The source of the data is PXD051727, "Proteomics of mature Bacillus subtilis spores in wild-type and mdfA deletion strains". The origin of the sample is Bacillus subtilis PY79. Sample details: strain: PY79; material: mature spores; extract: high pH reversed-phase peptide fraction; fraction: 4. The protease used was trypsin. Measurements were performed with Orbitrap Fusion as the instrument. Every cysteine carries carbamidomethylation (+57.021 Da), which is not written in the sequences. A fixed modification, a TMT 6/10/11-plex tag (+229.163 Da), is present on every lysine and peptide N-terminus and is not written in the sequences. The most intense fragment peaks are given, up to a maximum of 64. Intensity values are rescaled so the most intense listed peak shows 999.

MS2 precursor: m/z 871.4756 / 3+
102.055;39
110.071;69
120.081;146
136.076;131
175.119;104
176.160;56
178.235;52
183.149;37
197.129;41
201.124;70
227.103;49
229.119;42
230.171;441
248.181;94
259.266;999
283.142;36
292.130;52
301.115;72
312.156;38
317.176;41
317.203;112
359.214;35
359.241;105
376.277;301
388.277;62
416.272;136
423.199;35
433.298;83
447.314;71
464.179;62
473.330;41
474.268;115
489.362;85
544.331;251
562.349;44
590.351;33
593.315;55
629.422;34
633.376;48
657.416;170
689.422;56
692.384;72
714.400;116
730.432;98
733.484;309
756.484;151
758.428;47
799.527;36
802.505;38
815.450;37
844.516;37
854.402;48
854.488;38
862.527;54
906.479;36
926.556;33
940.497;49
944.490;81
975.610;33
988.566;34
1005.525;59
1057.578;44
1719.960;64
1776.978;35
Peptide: VFNVLGENIDLNEPVPADAK (confidence 90%)
Chemical formula: C112[13C]8H192N26[15N]2O36 | Calculated mass: 2611.4263 Da | Error: -8.2 ppm | Intensity explained: 26% | Bond coverage: 9 of 19 | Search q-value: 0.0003 | Observed mass: 2611.405 Da | Order not shown by the fragments: V1-N3, G6-E7, N8-E13, P14-V15, A17-D18
Assignments:
102.055;39 imm(E)
110.071;69 n/a
120.081;146 imm(F)
136.076;131 n/a
175.119;104 n/a
176.160;56 n/a
178.235;52 n/a
183.149;37 n/a
197.129;41 n/a
201.124;70 n/a
227.103;49 n/a
229.119;42 n/a
230.171;441 whole tag
248.181;94 n/a
259.266;999 n/a
283.142;36 n/a
292.130;52 n/a
301.115;72 n/a
312.156;38 n/a
317.176;41 n/a
317.203;112 n/a
359.214;35 n/a
359.241;105 n/a
376.277;301 y1+
388.277;62 n/a
416.272;136 n/a
423.199;35 n/a
433.298;83 n/a
447.314;71 y2+
464.179;62 n/a
473.330;41 n/a
474.268;115 n/a
489.362;85 n/a
544.331;251 y3-H2O+
562.349;44 n/a
590.351;33 b3+
593.315;55 n/a
629.422;34 n/a
633.376;48 y4+
657.416;170 n/a
689.422;56 b4+
692.384;72 n/a
714.400;116 n/a
730.432;98 y5+
733.484;309 n/a
756.484;151 n/a
758.428;47 n/a
799.527;36 n/a
802.505;38 b5+
815.450;37 n/a
844.516;37 n/a
854.402;48 n/a
854.488;38 n/a
862.527;54 n/a
906.479;36 n/a
926.556;33 y7+
940.497;49 n/a
944.490;81 n/a
975.610;33 n/a
988.566;34 b7+
1005.525;59 n/a
1057.578;44 n/a
1719.960;64 n/a
1776.978;35 n/a